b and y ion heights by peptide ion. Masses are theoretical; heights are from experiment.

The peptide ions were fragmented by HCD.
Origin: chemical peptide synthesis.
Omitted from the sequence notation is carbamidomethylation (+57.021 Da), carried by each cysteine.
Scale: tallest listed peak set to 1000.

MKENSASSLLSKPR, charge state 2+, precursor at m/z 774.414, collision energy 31
175.119 = 81 <y(1)+>, 260.143 = 364 <b(2)+>
272.172 = 479 <y(2)+>, 389.185 = 359 <b(3)+>
400.267 = 174 <y(3)+>, 487.299 = 376 <y(4)+>
503.228 = 86 <b(4)+>, 523.304 = 25 <y(10)++>
580.325 = 88 <y(11)++>, 590.260 = 97 <b(5)+>
600.383 = 282 <y(5)+>, 644.846 = 489 <y(12)++>
661.297 = 106 <b(6)+>, 708.894 = 660 <y(13)++>
713.467 = 198 <y(6)+>, 748.329 = 78 <b(7)+>
800.499 = 324 <y(7)+>, 835.361 = 38 <b(8)+>
887.531 = 721 <y(8)+>, 948.445 = 55 <b(9)+>
958.568 = 495 <y(9)+>, 1045.600 = 469 <y(10)+>
1061.530 = 106 <b(10)+>, 1148.562 = 41 <b(11)+>
1159.643 = 731 <y(11)+>, 1276.657 = 123 <b(12)+>
1288.686 = 1000 <y(12)+>, 1373.709 = 19 <b(13)+>
1416.781 = 27 <y(13)+>

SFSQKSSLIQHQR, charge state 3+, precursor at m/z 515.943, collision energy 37
175.119 = 1000 <y(1)+>, 235.108 = 218 <b(2)+>
303.178 = 439 <y(2)+>, 440.236 = 578 <y(3)+>
568.295 = 615 <y(4)+>, 681.379 = 299 <y(5)+>
865.441 = 162 <b(8)+>, 881.495 = 254 <y(7)+>
968.527 = 310 <y(8)+>, 1096.622 = 192 <y(9)+>

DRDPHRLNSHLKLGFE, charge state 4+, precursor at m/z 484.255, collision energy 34
148.060 = 485 <y(1)+>, 272.135 = 95 <b(2)+>
295.129 = 65 <y(2)+>, 352.150 = 7 <y(3)+>
387.162 = 1000 <b(3)+>, 410.203 = 30 <b(10)+++>
422.240 = 43 <y(7)++>, 438.582 = 11 <y(11)+++>
445.733 = 4 <b(7)++>, 447.897 = 9 <b(11)+++>
465.234 = 27 <y(4)+>, 465.756 = 11 <y(8)++>
484.269 = 261 <y(12)+++>, 490.596 = 36 <b(12)+++>
502.755 = 36 <b(8)++>, 516.620 = 448 <y(13)+++>
528.290 = 43 <b(13)+++>, 546.271 = 71 <b(9)++>
547.297 = 93 <b(14)+++>, 579.319 = 16 <y(10)++>
593.329 = 69 <y(5)+>, 596.320 = 88 <b(15)+++>
614.800 = 105 <b(10)++>, 671.342 = 63 <b(11)++>
706.413 = 57 <y(6)+>, 725.899 = 33 <y(12)++>
735.390 = 17 <b(12)++>, 820.442 = 7 <b(14)++>
843.472 = 11 <y(7)+>

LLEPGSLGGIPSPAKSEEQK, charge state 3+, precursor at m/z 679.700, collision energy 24
147.113 = 12 <y(1)+>, 227.175 = 217 <b(2)+>
275.171 = 8 <y(2)+>, 356.218 = 106 <b(3)+>
550.783 = 55 <y(10)++>, 635.836 = 30 <y(12)++>
664.346 = 212 <y(13)++>, 720.888 = 42 <y(14)++>
764.404 = 14 <y(15)++>, 792.915 = 46 <y(16)++>
841.441 = 1000 <y(17)++>, 905.963 = 249 <y(18)++>
962.505 = 36 <y(19)++>, 1100.558 = 84 <y(10)+>

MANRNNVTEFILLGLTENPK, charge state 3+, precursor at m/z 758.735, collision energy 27
147.113 = 45 <y(1)+>, 244.166 = 154 <y(2)+>
358.208 = 116 <y(3)+>, 400.695 = 21 <b(7)++>
436.248 = 14 <y(8)++>, 451.219 = 18 <b(8)++>
473.229 = 15 <b(4)+>, 487.251 = 96 <y(4)+>
515.740 = 224 <b(9)++>, 588.299 = 183 <y(5)+>
589.275 = 545 <b(10)++>, 645.817 = 339 <b(11)++>
701.383 = 151 <y(6)+>, 702.359 = 189 <b(12)++>
758.404 = 1000 <y(7)+>, 758.901 = 214 <b(13)++>
787.411 = 34 <b(14)++>, 800.383 = 68 <b(7)+>
871.488 = 285 <y(8)+>, 901.431 = 38 <b(8)+>
984.572 = 187 <y(9)+>, 1030.474 = 115 <b(9)+>
1097.656 = 28 <y(10)+>, 1177.542 = 169 <b(10)+>
1290.626 = 90 <b(11)+>, 1403.710 = 50 <b(12)+>

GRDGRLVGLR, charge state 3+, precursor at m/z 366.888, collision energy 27
175.119 = 166 <y(1)+>, 214.130 = 51 <b(2)+>
222.650 = 12 <y(4)++>, 271.643 = 177 <b(5)++>
288.203 = 24 <y(2)+>, 329.157 = 395 <b(3)+>
345.224 = 347 <y(3)+>, 357.243 = 11 <y(6)++>
377.720 = 23 <b(7)++>, 385.753 = 1000 <y(7)++>
386.178 = 23 <b(4)+>, 406.230 = 192 <b(8)++>
443.267 = 356 <y(8)++>, 444.293 = 204 <y(4)+>
462.772 = 157 <b(9)++>, 557.377 = 163 <y(5)+>
811.453 = 9 <b(8)+>

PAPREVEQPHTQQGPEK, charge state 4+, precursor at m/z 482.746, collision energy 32
147.113 = 192 <y(1)+>, 169.097 = 157 <b(2)+>
373.208 = 56 <y(3)+>, 430.230 = 64 <y(4)+>
511.257 = 76 <y(9)++>, 519.259 = 77 <b(14)+++>
587.296 = 1000 <y(15)+++>, 610.975 = 460 <y(16)+++>
685.844 = 103 <b(12)++>, 686.347 = 87 <y(6)+>
778.384 = 128 <b(14)++>, 779.405 = 62 <b(7)+>
787.394 = 106 <y(7)+>

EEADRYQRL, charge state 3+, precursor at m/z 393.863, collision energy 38
132.102 = 148 <y(1)+>, 259.092 = 27 <b(2)+>
288.203 = 242 <y(2)+>, 368.217 = 890 <y(5)++>
416.262 = 511 <y(3)+>, 425.730 = 533 <y(6)++>
461.249 = 1000 <y(7)++>, 525.770 = 148 <y(8)++>
579.325 = 811 <y(4)+>

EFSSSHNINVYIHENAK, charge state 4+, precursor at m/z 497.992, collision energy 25
147.113 = 14 <y(1)+>, 218.150 = 5 <y(2)+>
277.118 = 20 <b(2)+>, 292.152 = 1 <y(7)+++>
299.651 = 56 <y(5)++>, 325.175 = 1 <y(8)+++>
332.193 = 11 <y(3)+>, 356.193 = 31 <y(6)++>
363.189 = 5 <y(9)+++>, 364.150 = 1 <b(3)+>
395.162 = 1 <b(7)++>, 400.884 = 8 <y(10)+++>
437.725 = 74 <y(7)++>, 438.898 = 1 <y(11)+++>
451.704 = 1 <b(8)++>, 461.235 = 36 <y(4)+>
484.585 = 92 <y(12)+++>, 487.259 = 74 <y(8)++>
508.725 = 2 <b(9)++>, 513.595 = 268 <y(13)+++>
542.606 = 527 <y(14)+++>, 544.280 = 120 <y(9)++>
571.617 = 1000 <y(15)+++>, 598.294 = 103 <y(5)+>
600.822 = 20 <y(10)++>, 620.639 = 26 <y(16)+++>
657.844 = 37 <y(11)++>, 711.378 = 57 <y(6)+>
726.373 = 13 <y(12)++>, 769.889 = 8 <y(13)++>
813.405 = 3 <y(14)++>, 874.442 = 38 <y(7)+>
973.510 = 4 <y(8)+>, 1016.443 = 1 <b(9)+>
1087.553 = 3 <y(9)+>

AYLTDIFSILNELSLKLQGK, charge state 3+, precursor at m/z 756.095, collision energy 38
147.113 = 237 <y(1)+>, 204.134 = 631 <y(2)+>
235.108 = 443 <b(2)+>, 332.193 = 423 <y(3)+>
348.192 = 1000 <b(3)+>, 387.248 = 84 <y(7)++>
445.277 = 757 <y(4)+>, 564.266 = 136 <b(5)+>
573.372 = 695 <y(5)+>, 621.874 = 94 <y(11)++>
677.350 = 174 <b(6)+>, 686.456 = 208 <y(6)+>
773.488 = 717 <y(7)+>, 886.572 = 526 <y(8)+>
1015.615 = 313 <y(9)+>, 1016.588 = 122 <y(18)++>
1129.658 = 536 <y(10)+>, 1242.742 = 158 <y(11)+>